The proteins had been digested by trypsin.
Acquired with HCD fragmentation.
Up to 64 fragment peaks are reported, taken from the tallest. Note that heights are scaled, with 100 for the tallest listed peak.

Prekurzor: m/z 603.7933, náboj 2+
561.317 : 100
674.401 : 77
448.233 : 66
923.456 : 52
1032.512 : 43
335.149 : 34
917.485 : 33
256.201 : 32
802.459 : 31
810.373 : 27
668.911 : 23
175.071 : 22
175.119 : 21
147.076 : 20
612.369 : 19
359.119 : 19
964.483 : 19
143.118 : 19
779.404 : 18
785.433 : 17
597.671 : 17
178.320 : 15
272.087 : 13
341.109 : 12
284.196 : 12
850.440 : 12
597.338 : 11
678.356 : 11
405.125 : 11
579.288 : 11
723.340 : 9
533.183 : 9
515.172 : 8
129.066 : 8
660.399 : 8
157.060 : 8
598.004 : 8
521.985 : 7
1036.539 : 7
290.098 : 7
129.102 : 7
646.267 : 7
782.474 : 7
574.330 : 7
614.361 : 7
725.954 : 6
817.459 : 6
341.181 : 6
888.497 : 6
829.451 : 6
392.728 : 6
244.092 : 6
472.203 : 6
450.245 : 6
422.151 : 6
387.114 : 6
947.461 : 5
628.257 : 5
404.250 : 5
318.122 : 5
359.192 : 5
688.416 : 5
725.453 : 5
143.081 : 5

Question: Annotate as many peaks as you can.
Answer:
  147.076 a2
  157.060 b2-H2O
  175.071 b2
  175.119 y1
  244.092 internal DQ
  272.087 b3-H2O
  290.098 b3
  318.122 y2-NH3
  335.149 y2
  359.119 internal DDQ
  387.114 b4-H2O
  405.125 b4
  448.233 y3
  450.245 y7-H2O++
  472.203 internal DDQL
  515.172 b5-H2O
  533.183 b5
  561.317 y4
  628.257 b6-H2O
  646.267 b6
  674.401 y5
  785.433 y6-NH3
  802.459 y6
  917.485 y7
  1032.512 y8

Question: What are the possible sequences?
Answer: SSDDQLLLC[Carbamidomethyl]R
Confidence in the match: 99%
Could also be: none found

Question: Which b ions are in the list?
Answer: b2, b3, b4, b5 and b6.

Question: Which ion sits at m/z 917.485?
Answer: The peak at m/z 917.485 belongs to y7, i.e. the last 7 residues (DQLLLCR), charge 1+.

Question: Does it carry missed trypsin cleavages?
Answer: It has none.

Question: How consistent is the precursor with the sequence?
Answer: The theoretical m/z is 603.7928, which gives an error of +0.8 ppm.